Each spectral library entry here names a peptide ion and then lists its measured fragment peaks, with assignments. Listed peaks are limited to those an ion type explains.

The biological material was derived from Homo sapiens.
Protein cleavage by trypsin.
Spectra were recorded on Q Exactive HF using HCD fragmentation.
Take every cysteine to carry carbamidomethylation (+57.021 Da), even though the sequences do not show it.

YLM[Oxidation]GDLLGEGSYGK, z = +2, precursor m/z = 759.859
129.102	29	y(1)-18
136.075	100	imm Y
147.113	16	y(1)
204.134	20	y(2)
249.159	62	a(2)
277.154	21	b(2)
318.147	8	internal LM[Oxidation]G
320.090	21	internal M[Oxidation]GD
367.197	15	y(3)
424.188	12	b(3)
433.173	13	internal LM[Oxidation]GD
511.250	19	y(5)
697.311	55	y(7)
810.398	20	y(8)
923.485	17	y(9)
1038.516	9	y(10)
1095.528	38	y(11)
1178.565	18	y(12)-64
1242.562	14	y(12)
Reliability: very strong, 99%